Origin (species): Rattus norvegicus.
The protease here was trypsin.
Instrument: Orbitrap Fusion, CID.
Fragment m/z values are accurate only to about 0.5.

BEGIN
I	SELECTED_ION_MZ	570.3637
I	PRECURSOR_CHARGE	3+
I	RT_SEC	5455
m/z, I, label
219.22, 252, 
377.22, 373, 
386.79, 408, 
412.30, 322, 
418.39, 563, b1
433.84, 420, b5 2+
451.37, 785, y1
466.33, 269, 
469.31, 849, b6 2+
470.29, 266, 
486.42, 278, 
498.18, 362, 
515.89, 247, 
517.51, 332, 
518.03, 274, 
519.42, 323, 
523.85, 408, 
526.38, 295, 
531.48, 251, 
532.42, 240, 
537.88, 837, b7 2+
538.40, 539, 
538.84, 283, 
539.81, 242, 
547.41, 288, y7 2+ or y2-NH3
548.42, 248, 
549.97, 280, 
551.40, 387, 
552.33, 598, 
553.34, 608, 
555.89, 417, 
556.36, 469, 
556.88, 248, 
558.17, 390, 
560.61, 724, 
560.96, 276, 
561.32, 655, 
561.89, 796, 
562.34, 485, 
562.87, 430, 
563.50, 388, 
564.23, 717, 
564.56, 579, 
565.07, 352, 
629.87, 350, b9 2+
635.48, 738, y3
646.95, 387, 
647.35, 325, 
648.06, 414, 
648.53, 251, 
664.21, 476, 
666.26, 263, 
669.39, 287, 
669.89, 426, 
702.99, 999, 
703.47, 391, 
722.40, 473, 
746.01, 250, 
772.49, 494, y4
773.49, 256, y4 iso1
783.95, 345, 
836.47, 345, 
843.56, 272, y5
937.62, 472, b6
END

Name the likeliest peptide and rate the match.
(itraq8)-IVVHLAHALK(itraq8)
Estimated confidence: firm

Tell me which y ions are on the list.
y1, y3, y4 and y5.

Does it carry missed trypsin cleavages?
It has none.

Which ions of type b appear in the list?
b1, b5, b6, b7 and b9.